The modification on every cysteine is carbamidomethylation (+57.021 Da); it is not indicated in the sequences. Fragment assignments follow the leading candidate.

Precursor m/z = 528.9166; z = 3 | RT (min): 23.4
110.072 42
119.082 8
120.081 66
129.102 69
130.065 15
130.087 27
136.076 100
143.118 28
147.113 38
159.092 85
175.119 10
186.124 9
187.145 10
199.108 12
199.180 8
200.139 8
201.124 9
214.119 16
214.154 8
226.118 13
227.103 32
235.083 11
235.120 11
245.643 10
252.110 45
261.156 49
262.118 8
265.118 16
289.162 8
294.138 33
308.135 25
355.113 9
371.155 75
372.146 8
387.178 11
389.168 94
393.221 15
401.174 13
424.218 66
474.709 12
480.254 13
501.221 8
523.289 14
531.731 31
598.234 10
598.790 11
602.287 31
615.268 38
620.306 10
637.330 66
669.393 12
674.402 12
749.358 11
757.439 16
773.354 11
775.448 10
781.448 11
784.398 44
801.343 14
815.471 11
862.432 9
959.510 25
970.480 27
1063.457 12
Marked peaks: 110.072 = imm(H), 120.081 = imm(F), 129.102 = y(1)-H2O, 130.087 = y(1)-NH3, 136.076 = imm(Y), 147.113 = y(1), 159.092 = imm(W), 186.124 = NV-CO internal, 199.108 = PE-CO internal, 214.119 = NV internal, 227.103 = PE internal, 235.083 = b(2)-NH3, 235.120 = HP internal, 252.110 = b(2), 261.156 = y(2), 262.118 = FN internal, 308.135 = b(5) 2+, 371.155 = b(3)-H2O, 389.168 = b(3), 401.174 = b(6) 2+, 424.218 = y(3), 474.709 = b(7) 2+, 501.221 = HHPE internal, 523.289 = y(4), 531.731 = b(8) 2+, 598.234 = b(5)-NH3, 598.790 = y(9) 2+, 615.268 = b(5), 620.306 = y(5)-NH3, 637.330 = y(5), 773.354 = a(6), 784.398 = y(6), 801.343 = b(6), 970.480 = y(7)
Proposed peptides:
* NHHPEWFNVYNK | 99%
Elemental formula: C74H97N21O19; Monoisotopic mass: 1583.7270 Da; Mass error: +0.6 ppm; Cleavages seen: 9 of 11; Protein match: Pterin-4-alpha-carbinolamine dehydratase 2 (PCBD2, Q9H0N5); Residues: 88-99; Organism: Homo sapiens; Observed mass: 1583.728 Da

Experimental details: Species of origin: Homo sapiens. Experimental condition: run type: fraction series; strain: Hep3B; material: cells; health: hepatocellular carcinoma; method: Q Exactive, data-dependent LC-MS/MS; fraction: fraction 8. Fragmentation | HCD.